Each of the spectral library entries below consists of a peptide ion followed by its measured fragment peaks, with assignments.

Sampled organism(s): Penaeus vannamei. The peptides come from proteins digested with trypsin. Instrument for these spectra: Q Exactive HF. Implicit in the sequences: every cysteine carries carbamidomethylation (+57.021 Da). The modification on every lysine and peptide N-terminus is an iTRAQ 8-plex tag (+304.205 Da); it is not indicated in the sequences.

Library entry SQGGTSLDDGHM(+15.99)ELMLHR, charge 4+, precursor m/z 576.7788
101.071 9 imm Q
110.071 28 imm H
136.075 14
139.086 8
141.093 11
143.101 6
145.099 11
145.110 5
147.110 12
149.117 7
153.107 24
156.077 15
157.097 8
158.081 100
159.103 7
160.088 11
161.110 5
163.097 5
163.111 7
171.076 4
173.128 6
175.119 27 y1
201.182 19
203.183 11
205.190 5
216.098 5
219.193 20
221.194 14
223.200 6
239.095 7
251.647 4
253.079 9
289.162 4
299.061 5
305.208 15
312.177 5 y2
317.174 4
323.217 16
333.188 4
355.068 17
374.227 18
376.241 8
392.239 15 b1
409.760 16
420.229 4
425.261 5 y3
438.243 4
451.314 19
462.288 4
511.819 12
520.827 5
532.290 6
538.274 4
556.303 6 y4
571.276 4
634.339 5 b4
653.304 6 y11-CH4SO^2
669.385 4 y5
685.303 5 y11^2
719.394 6
783.399 5
798.424 5 y6
849.532 13
881.466 9 y7-CH4SO
Confidence: 99%

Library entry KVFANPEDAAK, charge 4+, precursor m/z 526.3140
110.071 35
112.087 10
136.076 26
139.087 9
141.093 21
143.099 20
145.099 23
145.110 11
147.110 19
153.108 14
159.104 21
160.088 17
161.110 10
163.111 13
170.118 14
172.124 48
174.131 38
175.119 66
186.140 18
199.107 9
201.182 49
203.183 26
205.190 9
219.193 50
221.194 19
227.102 15
235.144 13
253.079 10
305.209 30 intact tag
321.202 44
323.218 11
342.128 25 int. PED
369.256 38 b1^2
375.120 11
376.247 9
418.296 14
418.793 41 b2^2
420.238 11
451.316 82 y1
468.296 10
474.315 14
474.812 24
475.806 10
478.328 9
492.324 29 b3^2
500.283 8
522.352 26 y2
576.384 9
584.368 14
584.866 100 b5^2
593.391 10 y3
621.337 8
679.412 10
708.417 22 y4
745.434 35
747.383 10
749.392 20
755.431 15 b8^2
791.416 12
879.525 11
903.541 12
904.534 10
907.515 15
911.498 11
Confidence: 99%

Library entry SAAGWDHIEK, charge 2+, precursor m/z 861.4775
110.072 35 imm H
130.050 8
136.076 10
141.093 16
143.101 27
143.110 14
145.100 41
145.110 15
147.077 12
147.110 15
149.117 9
159.104 11
161.111 11
163.111 19
175.119 17
187.071 9
201.183 100
203.184 18
204.100 9
205.190 11
219.193 78
221.194 16
242.150 12
253.081 10
299.172 9
305.209 30 intact tag
313.188 18
323.218 11
362.230 26
374.231 17
392.243 25 b1
404.276 9
420.233 12
445.268 10 b2-H2O
451.316 49 y1
456.216 9
463.281 25 b2
481.237 14
515.254 15 b7^2
534.318 24 b3
558.359 10
579.638 9
580.361 29 y2
591.338 16 b4
612.319 9
633.412 16
636.322 11 b9^2
672.882 8
693.447 11 y3
749.423 9
752.382 16
798.923 9
830.505 33 y4
852.471 18 precursor-H2O^2
868.949 12
892.443 46 b6
935.457 39
1029.503 20 b7
1142.584 11 b8
1188.627 10 y7
1271.635 12 b9
1417.737 48
1503.750 13
1561.831 9
Confidence: 99%

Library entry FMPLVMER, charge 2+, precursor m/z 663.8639
104.053 5 imm M
110.072 14
133.043 5
136.076 8
141.093 6
143.098 16
143.110 8
145.099 25
145.110 7
147.099 8
158.093 6 y1-NH3
160.088 8
161.110 5
163.111 13
175.119 63 y1
201.182 56
203.183 6
211.145 10
219.192 26
245.124 6
253.079 20
304.226 8
305.209 18
310.212 9 int. PLV
315.129 6
359.690 5
372.690 6
373.189 8
376.241 7
390.297 7
418.173 7 y3-NH3
418.238 5
418.294 21
424.283 13 a1
435.200 5 y3
441.250 6 int. MPLV
447.283 10
451.312 7
452.279 47 b1
496.723 11
525.232 13
555.322 7 a2
583.318 27 b2
584.333 9
630.395 20
696.382 12
727.387 8
744.407 43 y6
793.455 8 b4
795.445 7
875.445 32 y7
892.525 10 b5
908.485 22
1021.565 38
1022.522 100
1107.577 11
1108.546 18
1165.638 6
1166.630 11
1167.609 5
1181.668 5
1182.625 13
1183.653 22
1184.631 35
Confidence: 98%